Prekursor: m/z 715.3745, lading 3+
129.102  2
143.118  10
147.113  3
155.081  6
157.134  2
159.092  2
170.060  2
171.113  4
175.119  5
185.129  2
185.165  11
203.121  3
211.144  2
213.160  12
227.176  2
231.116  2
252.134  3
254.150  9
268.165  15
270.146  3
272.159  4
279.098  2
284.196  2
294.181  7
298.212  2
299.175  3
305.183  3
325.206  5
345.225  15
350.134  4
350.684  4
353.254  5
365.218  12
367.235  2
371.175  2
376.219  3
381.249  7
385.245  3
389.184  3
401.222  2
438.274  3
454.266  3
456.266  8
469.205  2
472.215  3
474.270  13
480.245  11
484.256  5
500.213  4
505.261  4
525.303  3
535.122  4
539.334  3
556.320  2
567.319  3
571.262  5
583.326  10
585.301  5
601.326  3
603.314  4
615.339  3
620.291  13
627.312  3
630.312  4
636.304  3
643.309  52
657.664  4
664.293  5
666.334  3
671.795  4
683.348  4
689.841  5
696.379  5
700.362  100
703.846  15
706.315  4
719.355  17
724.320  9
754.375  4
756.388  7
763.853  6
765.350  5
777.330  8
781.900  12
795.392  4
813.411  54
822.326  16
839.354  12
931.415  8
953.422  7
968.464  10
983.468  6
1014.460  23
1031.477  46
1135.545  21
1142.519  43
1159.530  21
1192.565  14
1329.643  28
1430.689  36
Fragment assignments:
y(1): 147.113
y(2): 294.181
y(3): 365.218
y(4): 480.245
y(5): 643.309
y(6): 756.388
y(7): 813.411
y(8): 1031.477
y(9): 1159.530
y(11): 1329.643
y(12): 1430.689
b(2): 213.160
y(1)-H2O: 129.102
y(7)-H2O: 795.392
y(8)-NH3: 1014.460
y(9)-NH3: 1142.519
y(9)-H2O^2+: 571.262
b(6)-H2O: 583.326
a(2): 185.165
int(GL-CO): 143.118
int(GL): 171.113
int(VM-CO): 203.121
int(VM): 231.116
int(GTL-H2O): 254.150
int(GTL): 272.159
int(YD): 279.098
int(YDA): 350.134
int(LTGL): 385.245
int(W(diox)GI): 389.184
immonium W: 159.092
Hits:
* IVMVGTLTGLQW(diox)GIYDAFK - 90%
Monoisotopic mass: 2143.1024 Da
Precursor error: -0.3 ppm
Explained intensity: 47%
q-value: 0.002
Observed mass: 2143.102 Da
Stretches of unproven order: I1-V2, M3-L7, G9-L10

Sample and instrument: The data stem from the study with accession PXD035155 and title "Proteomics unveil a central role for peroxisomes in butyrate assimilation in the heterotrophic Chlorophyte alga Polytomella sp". The sample comes from Polytomella sp. SAG 198.80. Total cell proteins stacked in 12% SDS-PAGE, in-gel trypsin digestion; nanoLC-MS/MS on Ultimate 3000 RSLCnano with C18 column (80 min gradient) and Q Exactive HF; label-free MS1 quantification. The sample: strain: SAG 198.80; material: cells; medium: HBP medium with butyrate (1 gC/L); time: exponential growth phase. Digestion enzyme: trypsin. MS used: Q Exactive HF.